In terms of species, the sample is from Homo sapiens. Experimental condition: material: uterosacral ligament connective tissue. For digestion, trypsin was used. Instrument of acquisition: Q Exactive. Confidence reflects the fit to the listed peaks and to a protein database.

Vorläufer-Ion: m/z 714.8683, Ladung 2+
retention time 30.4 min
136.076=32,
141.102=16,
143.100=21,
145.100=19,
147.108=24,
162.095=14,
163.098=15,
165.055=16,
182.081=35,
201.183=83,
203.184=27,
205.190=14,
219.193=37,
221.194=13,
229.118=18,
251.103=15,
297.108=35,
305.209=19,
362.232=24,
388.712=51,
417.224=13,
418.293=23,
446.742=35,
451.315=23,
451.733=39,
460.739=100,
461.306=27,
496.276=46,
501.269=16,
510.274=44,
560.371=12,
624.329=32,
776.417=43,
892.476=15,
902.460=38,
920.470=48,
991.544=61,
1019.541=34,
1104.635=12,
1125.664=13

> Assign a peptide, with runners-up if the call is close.
[iTRAQ8plex]-RAEDGSVIDY
Estimated confidence: 99%
Other candidates: none

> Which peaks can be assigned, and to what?
136.076 → imm. Y
182.081 → y(1)
229.118 → ID internal
297.108 → y(2)
417.224 → b(5)++
451.733 → b(6)-H2O++
460.739 → b(6)++
501.269 → b(7)-H2O++
510.274 → b(7)++
624.329 → b(9)++
776.417 → b(4)
892.476 → a(6)
902.460 → b(6)-H2O
920.470 → b(6)
991.544 → a(7)
1019.541 → b(7)

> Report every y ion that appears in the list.
y1 and y2.

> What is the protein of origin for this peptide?
Annexin A2 (ANXA2, P07355), residues 179 to 188; it is shared, with other genes numbering 1.

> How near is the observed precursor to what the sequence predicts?
The calculated m/z is 714.8672, so the error is +1.5 ppm.